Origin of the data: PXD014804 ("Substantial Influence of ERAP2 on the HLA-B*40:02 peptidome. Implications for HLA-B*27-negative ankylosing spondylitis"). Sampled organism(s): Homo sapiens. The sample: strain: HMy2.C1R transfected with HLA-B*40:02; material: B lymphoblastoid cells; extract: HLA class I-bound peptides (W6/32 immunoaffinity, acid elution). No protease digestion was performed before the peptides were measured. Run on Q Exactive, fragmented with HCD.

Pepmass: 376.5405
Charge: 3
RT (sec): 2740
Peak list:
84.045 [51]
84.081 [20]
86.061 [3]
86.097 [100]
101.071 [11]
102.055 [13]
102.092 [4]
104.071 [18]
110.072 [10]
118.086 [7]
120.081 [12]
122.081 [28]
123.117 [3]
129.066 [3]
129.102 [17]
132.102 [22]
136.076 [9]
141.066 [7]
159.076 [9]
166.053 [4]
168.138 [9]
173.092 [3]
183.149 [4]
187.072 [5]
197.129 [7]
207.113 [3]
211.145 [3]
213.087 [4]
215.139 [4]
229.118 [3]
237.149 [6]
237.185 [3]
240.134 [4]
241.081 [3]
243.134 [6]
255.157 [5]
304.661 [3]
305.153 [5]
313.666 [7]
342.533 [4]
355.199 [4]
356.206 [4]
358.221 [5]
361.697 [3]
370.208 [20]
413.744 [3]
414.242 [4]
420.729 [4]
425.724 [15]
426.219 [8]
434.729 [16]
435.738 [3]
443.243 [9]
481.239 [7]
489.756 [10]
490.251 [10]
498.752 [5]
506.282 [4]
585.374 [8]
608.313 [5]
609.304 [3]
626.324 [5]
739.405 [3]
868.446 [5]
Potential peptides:
1. KERPDLEQL - 99%
Chemical formula: C48H82N14O17 | Calculated mass: 1126.5982 Da | Precursor error: +1.3 ppm | Bond coverage: 6 of 8 | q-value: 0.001 | Measured neutral mass: 1126.600 Da | Order not shown by the fragments: K1-E2, P4-D5
Fragment assignments:
  84.045 imm(E-18)
  84.081 imm(K-17)
  86.097 imm(L/I)
  101.071 imm(Q)
  102.055 imm(E)
  132.102 y1
  213.087 int PD
  229.118 int DL
  240.134 b2-18
  243.134 y2-17
  304.661 b5-18^2
  305.153 b5-17^2
  313.666 b5^2
  361.697 b6-17^2
  370.208 b6^2
  414.242 b3
  425.724 b7-18^2
  426.219 b7-17^2
  434.729 b7^2
  435.738 y7^2
  489.756 b8-18^2
  490.251 b8-17^2
  498.752 b8^2
  608.313 b5-18
  609.304 b5-17
  626.324 b5
  739.405 b6
  868.446 b7